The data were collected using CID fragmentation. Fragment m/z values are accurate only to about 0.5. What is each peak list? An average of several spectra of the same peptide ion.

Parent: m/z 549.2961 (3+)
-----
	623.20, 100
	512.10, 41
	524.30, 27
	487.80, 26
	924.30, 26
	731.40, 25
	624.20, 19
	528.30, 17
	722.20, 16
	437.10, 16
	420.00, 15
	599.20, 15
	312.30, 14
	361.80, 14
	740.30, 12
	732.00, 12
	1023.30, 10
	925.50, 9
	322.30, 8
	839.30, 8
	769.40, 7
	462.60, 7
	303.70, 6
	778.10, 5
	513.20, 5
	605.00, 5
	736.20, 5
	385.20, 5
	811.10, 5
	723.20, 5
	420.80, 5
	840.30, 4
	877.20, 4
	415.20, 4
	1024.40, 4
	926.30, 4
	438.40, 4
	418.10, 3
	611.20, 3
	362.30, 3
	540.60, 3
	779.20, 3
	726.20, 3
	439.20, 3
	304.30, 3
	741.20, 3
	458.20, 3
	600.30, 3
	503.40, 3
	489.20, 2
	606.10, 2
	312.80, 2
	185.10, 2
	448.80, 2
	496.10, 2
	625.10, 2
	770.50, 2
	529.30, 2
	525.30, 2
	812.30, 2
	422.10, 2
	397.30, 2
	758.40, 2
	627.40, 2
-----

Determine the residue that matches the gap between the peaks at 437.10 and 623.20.
The distance between the peaks is 186.10, which fits the residue mass of tryptophan (W), 186.08.

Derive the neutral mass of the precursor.
By the relation M = (m/z − 1.00728) × 3, M is 1644.866 Da.

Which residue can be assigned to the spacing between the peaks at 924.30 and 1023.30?
The gap amounts to 99.00; the matching residue is valine (V) at residue mass 99.07.

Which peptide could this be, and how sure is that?
* LAPFVAPDIVWDFR (confidence 99%)

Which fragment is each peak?
mz,ion
322.30,y2
437.10,y3
623.20,y4
312.30,y4++
722.20,y5
361.80,y5++
524.30,y8++
731.40,y12++
185.10,b2
528.30,b5
599.20,b6
924.30,b9
462.60,b9++
1023.30,b10
512.10,b10++
420.00,y3-NH3
529.30,b5 M+1
600.30,b6 M+1
624.20,y4 M+1
723.20,y5 M+1
1024.40,b10 M+1

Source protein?
Glutamate decarboxylase alpha (gadA, P69908), residues 250 to 263 (shared; other genes: 1).